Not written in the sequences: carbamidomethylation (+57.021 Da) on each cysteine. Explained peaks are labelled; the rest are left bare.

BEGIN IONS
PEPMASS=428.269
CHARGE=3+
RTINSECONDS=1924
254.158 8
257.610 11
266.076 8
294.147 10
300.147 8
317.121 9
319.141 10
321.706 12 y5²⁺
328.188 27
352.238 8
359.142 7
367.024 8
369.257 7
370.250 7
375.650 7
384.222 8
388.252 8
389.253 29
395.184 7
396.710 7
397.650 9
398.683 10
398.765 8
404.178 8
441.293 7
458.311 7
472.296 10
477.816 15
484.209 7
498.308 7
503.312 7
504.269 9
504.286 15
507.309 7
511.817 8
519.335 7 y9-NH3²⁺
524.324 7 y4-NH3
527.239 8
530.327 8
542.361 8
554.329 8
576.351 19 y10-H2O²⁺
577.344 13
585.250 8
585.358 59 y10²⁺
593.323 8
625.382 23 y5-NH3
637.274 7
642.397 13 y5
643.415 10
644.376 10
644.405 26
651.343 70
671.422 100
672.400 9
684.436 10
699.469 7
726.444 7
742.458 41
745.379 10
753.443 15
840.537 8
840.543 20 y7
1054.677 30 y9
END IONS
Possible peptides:
- LDTIVVTPLRR: highly likely, 90%
Chemical formula: C57H103N17O16 | Calculated monoisotopic mass: 1281.7769 Da | Intensity explained: 21% | Source protein: Heme transporter BhuA (BruAb1_1345, Q57CF7) | Protein positions: 35-45 | Species: Brucella abortus | Residues whose order the peaks leave open: T3-I4, T7-R11

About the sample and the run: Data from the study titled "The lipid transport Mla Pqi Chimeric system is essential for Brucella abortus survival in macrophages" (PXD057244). The material is from Brucella abortus. Experimental condition: material: cell lysate; extract: Strep-tag affinity pull-down of MpcA (MagStrep XT beads). Protein cleavage by trypsin. Acquired on timsTOF Pro.